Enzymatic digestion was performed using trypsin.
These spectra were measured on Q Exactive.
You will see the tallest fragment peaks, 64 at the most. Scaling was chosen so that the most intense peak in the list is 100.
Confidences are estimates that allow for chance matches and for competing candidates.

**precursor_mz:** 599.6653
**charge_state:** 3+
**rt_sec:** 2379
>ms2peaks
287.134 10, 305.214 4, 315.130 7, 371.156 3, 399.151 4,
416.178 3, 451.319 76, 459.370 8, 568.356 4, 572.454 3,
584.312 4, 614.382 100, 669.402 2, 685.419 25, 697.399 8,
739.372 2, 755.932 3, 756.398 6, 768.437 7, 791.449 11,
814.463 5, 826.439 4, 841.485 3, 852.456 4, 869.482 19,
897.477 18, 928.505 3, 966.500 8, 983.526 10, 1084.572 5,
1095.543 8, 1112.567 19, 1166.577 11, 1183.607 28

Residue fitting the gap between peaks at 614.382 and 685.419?
The spacing of 71.037 matches alanine (A), whose residue mass is 71.037.

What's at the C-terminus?
Lysine, i.e. K.

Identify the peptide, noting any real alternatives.
TNAEIRAINEAYK[+304.2071]
Reliability: confident, 99%
Alternative assignments: none close

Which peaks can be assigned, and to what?
y2 at 614.382, y1 at 451.319, b11 at 1183.607, y3 at 685.419, b10 at 1112.567, b8 at 869.482, b11-17 at 1166.577, y11^2 at 791.449, b3 at 287.134, b9 at 983.526, b9-17 at 966.500, b10-17 at 1095.543, NAE internal at 315.130, b7 at 756.398, a10 at 1084.572, y4 at 814.463, tag ion at 305.214, b8-17 at 852.456, b4-17 at 399.151, y5 at 928.505, b4 at 416.178, y10^2 at 755.932, a8 at 841.485, b7-17 at 739.372

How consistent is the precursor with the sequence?
Error -0.7 ppm vs. calculated m/z 599.6657.

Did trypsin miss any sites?
The count is 1, after R6.

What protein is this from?
Annexin A6 (ANXA6, P08133), residues 466 to 478.

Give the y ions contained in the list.
y1, y2, y3, y4, y5, y10 and y11.